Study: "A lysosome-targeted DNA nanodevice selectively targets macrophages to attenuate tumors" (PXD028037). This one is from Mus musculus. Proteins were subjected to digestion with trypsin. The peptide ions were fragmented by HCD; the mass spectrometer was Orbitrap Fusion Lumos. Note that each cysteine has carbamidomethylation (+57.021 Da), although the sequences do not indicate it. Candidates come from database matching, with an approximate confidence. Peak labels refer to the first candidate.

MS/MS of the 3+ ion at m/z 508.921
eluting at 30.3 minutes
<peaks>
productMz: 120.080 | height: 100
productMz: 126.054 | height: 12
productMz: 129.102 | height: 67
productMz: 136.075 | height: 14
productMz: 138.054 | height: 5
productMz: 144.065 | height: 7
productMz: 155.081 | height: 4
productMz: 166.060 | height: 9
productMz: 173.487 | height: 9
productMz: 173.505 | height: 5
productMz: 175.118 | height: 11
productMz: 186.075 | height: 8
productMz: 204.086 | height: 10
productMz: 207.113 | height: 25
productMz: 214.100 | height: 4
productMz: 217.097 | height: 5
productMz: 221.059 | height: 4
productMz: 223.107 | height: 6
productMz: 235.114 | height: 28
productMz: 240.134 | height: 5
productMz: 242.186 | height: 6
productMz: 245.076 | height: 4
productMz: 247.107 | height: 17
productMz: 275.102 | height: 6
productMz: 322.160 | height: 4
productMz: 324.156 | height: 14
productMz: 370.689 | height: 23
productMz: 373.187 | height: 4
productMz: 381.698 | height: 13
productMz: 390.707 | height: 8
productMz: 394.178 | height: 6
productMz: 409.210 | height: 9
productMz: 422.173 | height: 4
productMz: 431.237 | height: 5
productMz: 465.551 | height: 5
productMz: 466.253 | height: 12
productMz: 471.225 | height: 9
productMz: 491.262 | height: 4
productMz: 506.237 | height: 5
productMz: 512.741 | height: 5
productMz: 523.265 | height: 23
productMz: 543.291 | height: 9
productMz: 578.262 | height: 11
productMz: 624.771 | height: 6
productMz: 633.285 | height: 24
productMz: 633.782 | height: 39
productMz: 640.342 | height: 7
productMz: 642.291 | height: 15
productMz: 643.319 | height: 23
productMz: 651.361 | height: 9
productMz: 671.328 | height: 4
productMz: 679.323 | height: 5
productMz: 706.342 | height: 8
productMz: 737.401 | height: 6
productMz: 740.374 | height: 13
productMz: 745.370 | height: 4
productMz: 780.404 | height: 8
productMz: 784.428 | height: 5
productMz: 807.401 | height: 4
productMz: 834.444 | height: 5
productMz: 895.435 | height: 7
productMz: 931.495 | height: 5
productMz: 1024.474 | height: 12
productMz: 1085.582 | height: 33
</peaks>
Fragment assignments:
  175.118 y1+
  523.265 y4+
  651.361 y5+
  780.404 y6+
  390.707 y6++
  895.435 y7+
  1024.474 y8+
  512.741 y8++
  578.262 y9++
  642.291 y10++
  706.342 y11++
  471.225 y11+++
  242.186 b2+
  373.187 b6++
  506.237 y4-NH3+
  381.698 y6-H2O++
  633.285 y10-H2O++
  633.782 y10-NH3++
  120.080 imm(F)
Ranking: {"LKQMEDEKNSFR": "99%"}
Mods: none
Elemental formula: C64H105N19O22S
Explained intensity: 40%
Bond coverage: 9 of 11
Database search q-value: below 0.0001
Protein match: Myosin-9 (Myh9, Q8VDD5)
Protein's organism: Mus musculus
Order taken from the database: N9-F11